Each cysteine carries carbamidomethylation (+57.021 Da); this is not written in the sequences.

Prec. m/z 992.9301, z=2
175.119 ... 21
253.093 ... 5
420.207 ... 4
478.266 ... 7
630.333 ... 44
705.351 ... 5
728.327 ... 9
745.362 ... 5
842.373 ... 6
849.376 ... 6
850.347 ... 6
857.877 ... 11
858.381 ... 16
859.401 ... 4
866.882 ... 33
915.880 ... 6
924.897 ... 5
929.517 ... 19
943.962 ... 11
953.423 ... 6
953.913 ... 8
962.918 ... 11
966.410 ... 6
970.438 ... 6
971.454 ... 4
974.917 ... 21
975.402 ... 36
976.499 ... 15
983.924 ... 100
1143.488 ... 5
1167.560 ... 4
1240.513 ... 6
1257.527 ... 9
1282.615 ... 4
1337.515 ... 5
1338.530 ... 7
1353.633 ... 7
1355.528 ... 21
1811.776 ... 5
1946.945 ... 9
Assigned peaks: 175.119 y1 +R, 630.333 y7, 745.362 y8 +D, 859.401 y9 +N, 866.882 y16(2+), 253.093 b2 +HD, 850.347 b7, 1240.513 b10 +FEN, 1355.528 b11 +D, 728.327 y8-NH3, 842.373 y9-NH3, 970.438 y10-H2O, 857.877 y16-H2O(2+), 858.381 y16-NH3(2+), 915.880 y17-NH3(2+), 1337.515 b11-H2O, 983.924 p-H2O(2+), 1338.530 b11-H2O isotope
Proposed peptide: HDIAFVEFENDGQAGAAR, carrying a potassium ion in place of a proton (+37.956 Da) at an undetermined site [about even]
Observed mass: 1983.846 Da

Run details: Derived from Homo sapiens. Sample conditions: material: anti-Flag immunoprecipitate from whole-cell lysate; extract: Flag affinity pull-down, SDS-PAGE gel bands. The digesting enzyme was trypsin. Spectra were acquired by HCD fragmentation; the instrument was Q Exactive HF.